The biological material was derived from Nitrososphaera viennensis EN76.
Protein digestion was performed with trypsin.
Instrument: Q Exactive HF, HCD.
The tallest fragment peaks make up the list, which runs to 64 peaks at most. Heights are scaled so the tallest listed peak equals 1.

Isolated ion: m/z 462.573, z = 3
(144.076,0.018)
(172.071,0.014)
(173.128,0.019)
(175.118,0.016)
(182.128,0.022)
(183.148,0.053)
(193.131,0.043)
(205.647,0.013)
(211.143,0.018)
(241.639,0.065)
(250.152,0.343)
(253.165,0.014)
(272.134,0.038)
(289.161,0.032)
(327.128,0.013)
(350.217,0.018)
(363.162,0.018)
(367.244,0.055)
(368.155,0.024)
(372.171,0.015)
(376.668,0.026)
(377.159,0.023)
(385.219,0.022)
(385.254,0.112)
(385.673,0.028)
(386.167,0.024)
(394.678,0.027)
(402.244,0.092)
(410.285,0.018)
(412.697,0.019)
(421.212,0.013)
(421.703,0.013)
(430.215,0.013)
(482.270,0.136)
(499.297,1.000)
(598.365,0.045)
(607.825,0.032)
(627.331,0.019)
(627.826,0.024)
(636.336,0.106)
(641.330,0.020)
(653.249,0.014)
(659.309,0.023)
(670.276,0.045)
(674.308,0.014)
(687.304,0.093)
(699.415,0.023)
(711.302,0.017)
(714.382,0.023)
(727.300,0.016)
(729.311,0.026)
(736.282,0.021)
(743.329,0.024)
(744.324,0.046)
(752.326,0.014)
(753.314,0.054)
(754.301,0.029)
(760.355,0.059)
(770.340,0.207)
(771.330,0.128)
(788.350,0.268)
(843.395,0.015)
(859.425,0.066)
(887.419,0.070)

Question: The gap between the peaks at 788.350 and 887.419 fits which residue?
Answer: The peaks are 99.069 apart, matching valine (V) with residue mass 99.068.

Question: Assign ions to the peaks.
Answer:
289.161	y2 +RN
402.244	y3 +I
499.297	y4 +P
250.152	y4(2+)
598.365	y5 +V
699.415	y6 +T
607.825	y10(2+)
636.336	y11(2+) +G
172.071	b2 +NG
687.304	b6
788.350	b7 +T
394.678	b7(2+)
887.419	b8 +V
627.331	b11(2+) +PIR
272.134	y2-NH3
385.219	y3-NH3
482.270	y4-NH3
241.639	y4-NH3(2+)
627.826	y11-NH3(2+)
670.276	b6-NH3
770.340	b7-H2O
771.330	b7-NH3
385.673	b7-H2O(2+)
386.167	b7-NH3(2+)
144.076	a2
659.309	a6
760.355	a7
859.425	a8
183.148	int(PI-CO)
211.143	int(PI)
367.244	int(PIR)

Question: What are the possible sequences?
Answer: NGTREETVPIRN, 99%

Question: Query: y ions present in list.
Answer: y2, y3, y4, y5, y6, y10 and y11.